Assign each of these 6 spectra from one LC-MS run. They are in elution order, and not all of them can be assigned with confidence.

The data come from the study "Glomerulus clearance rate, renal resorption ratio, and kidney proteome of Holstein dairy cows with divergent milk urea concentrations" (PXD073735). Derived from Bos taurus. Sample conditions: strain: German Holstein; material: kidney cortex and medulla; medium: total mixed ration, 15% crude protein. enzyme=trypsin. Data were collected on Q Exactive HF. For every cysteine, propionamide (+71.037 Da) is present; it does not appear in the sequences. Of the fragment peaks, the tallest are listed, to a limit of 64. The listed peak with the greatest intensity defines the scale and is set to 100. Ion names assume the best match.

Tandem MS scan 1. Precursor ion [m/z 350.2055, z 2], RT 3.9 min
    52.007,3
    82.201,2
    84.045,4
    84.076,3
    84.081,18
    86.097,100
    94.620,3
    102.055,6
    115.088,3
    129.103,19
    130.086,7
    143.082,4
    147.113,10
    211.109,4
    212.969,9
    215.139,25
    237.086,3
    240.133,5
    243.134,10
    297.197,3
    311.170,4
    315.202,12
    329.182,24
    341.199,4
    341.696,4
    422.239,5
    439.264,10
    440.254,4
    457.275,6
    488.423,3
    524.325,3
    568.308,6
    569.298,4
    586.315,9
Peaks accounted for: [(86.097, "imm. L/I"), (215.139, "a2"), (129.103, "y1-H2O"), (84.081, "imm. K-NH3"), (243.134, "b2"), (147.113, "y1"), (586.315, "y6"), (130.086, "y1-NH3"), (457.275, "y5"), (568.308, "y6-H2O"), (102.055, "imm. E"), (84.045, "imm. E-H2O"), (311.170, "internal PGGV"), (341.199, "parent-H2O++"), (440.254, "y5-NH3"), (341.696, "parent-NH3++"), (569.298, "y6-NH3")]
Leading candidate: LEPGGVK 0.45; or other 0.55

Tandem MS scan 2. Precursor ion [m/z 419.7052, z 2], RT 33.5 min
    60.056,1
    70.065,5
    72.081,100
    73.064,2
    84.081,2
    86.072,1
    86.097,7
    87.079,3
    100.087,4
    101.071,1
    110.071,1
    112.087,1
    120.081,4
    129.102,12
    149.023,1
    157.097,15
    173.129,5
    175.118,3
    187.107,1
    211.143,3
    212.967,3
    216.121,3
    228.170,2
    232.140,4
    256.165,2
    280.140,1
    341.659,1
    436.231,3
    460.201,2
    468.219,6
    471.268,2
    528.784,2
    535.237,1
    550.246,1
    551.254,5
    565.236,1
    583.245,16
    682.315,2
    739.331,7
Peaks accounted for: [(120.081, "imm. F"), (232.140, "y2"), (175.118, "y1"), (84.081, "imm. K-NH3"), (460.201, "b4"), (112.087, "imm. R-NH3")]
Leading candidate: KSEDFGR 0.50; or other 0.50

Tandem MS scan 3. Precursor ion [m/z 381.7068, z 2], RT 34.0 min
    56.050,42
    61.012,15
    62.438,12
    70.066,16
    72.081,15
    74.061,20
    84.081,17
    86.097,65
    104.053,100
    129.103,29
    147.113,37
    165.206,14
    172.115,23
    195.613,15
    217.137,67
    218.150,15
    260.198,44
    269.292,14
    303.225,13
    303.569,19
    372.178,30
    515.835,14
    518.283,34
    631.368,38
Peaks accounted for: no ion series assigned
Leading candidate: none found

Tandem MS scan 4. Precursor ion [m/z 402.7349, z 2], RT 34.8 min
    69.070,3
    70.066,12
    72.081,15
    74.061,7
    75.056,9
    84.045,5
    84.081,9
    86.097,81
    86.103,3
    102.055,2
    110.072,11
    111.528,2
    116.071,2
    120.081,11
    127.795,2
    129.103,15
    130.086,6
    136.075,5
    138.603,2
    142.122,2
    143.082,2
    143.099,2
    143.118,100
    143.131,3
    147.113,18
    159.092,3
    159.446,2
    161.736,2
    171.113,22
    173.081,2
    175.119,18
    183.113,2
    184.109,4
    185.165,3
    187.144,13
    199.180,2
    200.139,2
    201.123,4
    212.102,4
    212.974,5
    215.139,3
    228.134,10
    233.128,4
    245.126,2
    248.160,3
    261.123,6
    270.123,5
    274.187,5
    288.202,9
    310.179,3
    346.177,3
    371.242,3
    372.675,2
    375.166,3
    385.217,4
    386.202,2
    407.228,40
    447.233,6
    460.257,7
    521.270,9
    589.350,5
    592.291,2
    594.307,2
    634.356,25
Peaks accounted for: [(143.118, "a2"), (86.097, "imm. L/I"), (407.228, "y3"), (634.356, "y5"), (171.113, "b2"), (147.113, "y1"), (129.103, "y1-H2O"), (70.066, "imm. P"), (228.134, "internal LN"), (84.081, "imm. K-NH3"), (521.270, "y4"), (130.086, "y1-NH3"), (261.123, "internal PY"), (136.075, "imm. Y"), (233.128, "internal PY-CO"), (212.102, "internal NP"), (184.109, "internal NP-CO"), (310.179, "y2"), (375.166, "internal NPY"), (200.139, "internal LN-CO")]
Leading candidate: GILNPYK 0.85; or other 0.15
Chemical formula: C38H61N9O10
Calculated mass: 803.4541 Da
Error: +1.4 ppm
Explained intensity: 65%
Bonds covered: 5 of 6
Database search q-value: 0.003
Taxon: Bos taurus

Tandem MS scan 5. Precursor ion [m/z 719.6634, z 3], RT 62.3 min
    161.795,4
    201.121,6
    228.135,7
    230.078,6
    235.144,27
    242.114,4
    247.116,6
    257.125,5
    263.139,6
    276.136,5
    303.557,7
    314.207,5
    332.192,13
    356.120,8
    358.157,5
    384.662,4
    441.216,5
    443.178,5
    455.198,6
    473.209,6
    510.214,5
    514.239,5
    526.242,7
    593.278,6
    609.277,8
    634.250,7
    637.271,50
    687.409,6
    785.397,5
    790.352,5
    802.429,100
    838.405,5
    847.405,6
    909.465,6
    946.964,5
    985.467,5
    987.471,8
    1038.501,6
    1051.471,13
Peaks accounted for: no ion series assigned
Leading candidate: no confident match

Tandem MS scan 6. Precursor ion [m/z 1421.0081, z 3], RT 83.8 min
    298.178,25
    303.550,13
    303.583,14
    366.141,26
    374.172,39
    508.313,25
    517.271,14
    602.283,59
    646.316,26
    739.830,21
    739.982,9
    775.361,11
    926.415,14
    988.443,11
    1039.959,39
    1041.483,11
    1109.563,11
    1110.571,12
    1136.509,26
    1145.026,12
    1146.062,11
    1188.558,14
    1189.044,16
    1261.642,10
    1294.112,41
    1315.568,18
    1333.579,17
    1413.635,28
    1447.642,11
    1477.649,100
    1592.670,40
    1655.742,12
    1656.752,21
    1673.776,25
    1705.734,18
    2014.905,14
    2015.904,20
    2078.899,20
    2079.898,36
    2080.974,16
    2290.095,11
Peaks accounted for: no ion series assigned
Leading candidate: no reliable match